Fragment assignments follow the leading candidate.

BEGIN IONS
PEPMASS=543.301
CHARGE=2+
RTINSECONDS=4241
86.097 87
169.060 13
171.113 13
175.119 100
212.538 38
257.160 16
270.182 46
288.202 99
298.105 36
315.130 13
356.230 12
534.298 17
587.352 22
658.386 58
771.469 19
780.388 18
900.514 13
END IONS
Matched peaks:
175.119 y1 +R
288.202 y2 +L
587.352 y5 +ALD
658.386 y6 +A
771.469 y7 +L
900.514 y8 +E
315.130 b3 +QGE
169.060 b2-NH3
298.105 b3-NH3
780.388 b8-H2O
534.298 parent-H2O++
86.097 imm. L/I
Possible sequences:
#1 QGELAALDLR	high
Mods: none; Molecular formula: C46H80N14O16; Monoisotopic mass: 1084.5877 Da; Share of listed intensity explained: 80%; Backbone bonds with an ion: 6 of 9; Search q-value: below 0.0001; Source protein: Pyridoxal phosphate homeostasis protein (MLI01_10810, A0A4Y4B3K5); Location: 75-84; Observed mass: 1084.587 Da; Order not shown by the fragments: Q1-G2, A6-D8

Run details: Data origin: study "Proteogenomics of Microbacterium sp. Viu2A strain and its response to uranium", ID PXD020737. Material from Microbacterium sp. was analysed. Recorded for this sample: strain: Viu2A. Digestion was done with trypsin. Instrument for these spectra: Q Exactive HF.